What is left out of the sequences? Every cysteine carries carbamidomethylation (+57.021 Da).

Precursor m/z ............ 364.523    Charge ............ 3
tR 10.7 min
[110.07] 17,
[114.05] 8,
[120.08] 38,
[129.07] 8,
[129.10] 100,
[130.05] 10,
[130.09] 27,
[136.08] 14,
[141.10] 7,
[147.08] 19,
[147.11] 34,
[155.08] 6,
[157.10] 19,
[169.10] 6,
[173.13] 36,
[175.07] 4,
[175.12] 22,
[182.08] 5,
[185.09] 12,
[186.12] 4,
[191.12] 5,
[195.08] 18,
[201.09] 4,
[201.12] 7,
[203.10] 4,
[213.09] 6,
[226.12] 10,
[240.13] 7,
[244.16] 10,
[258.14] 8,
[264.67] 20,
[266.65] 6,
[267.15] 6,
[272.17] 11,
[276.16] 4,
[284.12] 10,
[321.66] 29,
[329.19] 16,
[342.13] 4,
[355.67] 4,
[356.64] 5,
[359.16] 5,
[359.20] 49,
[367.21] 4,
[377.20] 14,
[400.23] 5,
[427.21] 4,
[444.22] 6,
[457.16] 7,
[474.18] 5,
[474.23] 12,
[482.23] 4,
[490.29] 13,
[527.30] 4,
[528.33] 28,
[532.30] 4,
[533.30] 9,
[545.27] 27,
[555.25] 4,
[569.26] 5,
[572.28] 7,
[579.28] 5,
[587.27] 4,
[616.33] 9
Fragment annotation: y1 +K at 147.11, y2 +E at 276.16, y3 +T at 377.20, y4 +L at 490.29, y6^2 +DK at 367.21, y8^2 +DD at 482.23, b3 +KDD at 359.16, b4 +D at 474.18, y1-H2O at 129.10, y1-NH3 at 130.09, y2-H2O at 258.14, b2-H2O at 226.12, b2-NH3^2 at 114.05, b3-NH3 at 342.13, b4-NH3 at 457.16
Top hit: KDDDKLTEK
Match probability: 99%
Molecular formula: C45H78N12O19; Matched intensity: 30%; Bonds covered: 7 of 8; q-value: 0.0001; Organism: Bos taurus; Observed mass: 1090.547 Da

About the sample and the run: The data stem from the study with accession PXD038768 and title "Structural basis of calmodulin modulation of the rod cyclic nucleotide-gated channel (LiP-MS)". This one is from Bos taurus. The peptides result from digestion with trypsin. Note that the data were acquired on Orbitrap Exploris 480 with HCD fragmentation.